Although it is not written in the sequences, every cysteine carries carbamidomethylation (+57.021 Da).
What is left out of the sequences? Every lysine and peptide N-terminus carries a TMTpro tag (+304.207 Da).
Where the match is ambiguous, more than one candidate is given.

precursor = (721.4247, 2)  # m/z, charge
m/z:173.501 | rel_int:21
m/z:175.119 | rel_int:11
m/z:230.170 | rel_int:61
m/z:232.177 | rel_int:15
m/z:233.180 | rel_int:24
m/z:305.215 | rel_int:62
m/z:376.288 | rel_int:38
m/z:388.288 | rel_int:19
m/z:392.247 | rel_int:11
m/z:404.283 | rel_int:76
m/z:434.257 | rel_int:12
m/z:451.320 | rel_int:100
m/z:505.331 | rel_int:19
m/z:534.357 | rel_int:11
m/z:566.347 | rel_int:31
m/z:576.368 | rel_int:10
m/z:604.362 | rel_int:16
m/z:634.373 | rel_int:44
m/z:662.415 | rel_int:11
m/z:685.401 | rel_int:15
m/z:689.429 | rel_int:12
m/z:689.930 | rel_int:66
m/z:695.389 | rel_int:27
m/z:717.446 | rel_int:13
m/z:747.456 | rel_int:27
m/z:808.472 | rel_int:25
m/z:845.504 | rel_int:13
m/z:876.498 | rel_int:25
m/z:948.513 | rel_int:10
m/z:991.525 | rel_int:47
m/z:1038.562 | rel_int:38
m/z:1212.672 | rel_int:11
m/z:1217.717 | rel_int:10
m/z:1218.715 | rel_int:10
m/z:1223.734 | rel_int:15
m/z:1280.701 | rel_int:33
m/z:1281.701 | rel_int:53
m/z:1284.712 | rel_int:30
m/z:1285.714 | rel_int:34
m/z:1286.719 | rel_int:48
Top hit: VTELEDK - confident
PTMs: only the fixed ones
Chemical formula: C51[13C]14H110N10[15N]4O21
Calculated mass: 1440.8321 Da
Measured neutral mass: 1440.835 Da
Interpreted peaks: tag ion at 305.215; a1 at 376.288; b1 at 404.283; y1 at 451.320; b2 at 505.331; y2 at 566.347; b3 at 634.373; y3 at 695.389; b4 at 747.456; y4 at 808.472; b5 at 876.498; b6 at 991.525; y6 at 1038.562

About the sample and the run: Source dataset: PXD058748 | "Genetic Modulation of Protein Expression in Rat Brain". Sample species: Rattus norvegicus. The sample: material: whole brain. enzyme=trypsin. Tandem mass spectra were obtained on Orbitrap Fusion by means of HCD fragmentation.